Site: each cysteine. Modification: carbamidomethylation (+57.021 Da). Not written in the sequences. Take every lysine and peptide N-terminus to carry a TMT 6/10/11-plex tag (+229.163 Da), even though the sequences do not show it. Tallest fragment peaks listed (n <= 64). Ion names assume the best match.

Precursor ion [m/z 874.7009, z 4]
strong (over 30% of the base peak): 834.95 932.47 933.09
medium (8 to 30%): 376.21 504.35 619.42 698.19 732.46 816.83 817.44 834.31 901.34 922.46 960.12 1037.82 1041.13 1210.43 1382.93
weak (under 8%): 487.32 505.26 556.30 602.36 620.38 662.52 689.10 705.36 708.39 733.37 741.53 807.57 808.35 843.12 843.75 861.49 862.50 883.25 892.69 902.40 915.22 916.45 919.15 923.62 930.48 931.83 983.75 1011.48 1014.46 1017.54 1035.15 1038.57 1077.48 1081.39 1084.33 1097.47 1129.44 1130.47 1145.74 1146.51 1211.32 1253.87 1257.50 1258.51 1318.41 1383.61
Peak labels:
y1 or a2: 376.21
y2: 504.35
y2 isotope: 505.26
y3-NH3: 602.36
y3: 619.42
y3 isotope: 620.38
b12 2+: 698.19
b5: 705.36
y4: 732.46
y4 isotope: 733.37
b13 2+: 741.53
y12 2+: 816.83
b15 2+: 834.31
y5: 861.49
y5 isotope: 862.50
y14 2+: 915.22
b17 2+: 932.47
b19 2+: 1037.82
y7: 1077.48
b21 2+: 1145.74
b22 2+: 1210.43
b24 2+: 1318.41
b25 2+: 1382.93
Match: SSVSDAPVHITASGEPVPISEESEELDQK
Match probability: 99%
Formula: C144[13C]8H245N35[15N]2O56
Calculated mass: 3494.7670 Da
Intensity explained: 44%
Protein: Chromodomain-helicase-DNA-binding protein 1 (CHD1, O14646)
Protein's organism: Homo sapiens
Neutral mass: 3494.774 Da

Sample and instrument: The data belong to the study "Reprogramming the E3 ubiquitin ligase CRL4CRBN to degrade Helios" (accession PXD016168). Sample organism: Homo sapiens. Sample details: run type: fraction series; strain: Jurkat; material: cells; health: T-cell acute lymphoblastic leukemia cell line; time: 4 hours; tmt channels: vehicle (DMSO) x3, ALV1 1 µM, ALV2 1 µM; fraction: 6. Digested with trypsin. Spectra from Orbitrap Fusion Lumos, fragmentation method CID. The fragment scans are low resolution (about ±0.5 m/z).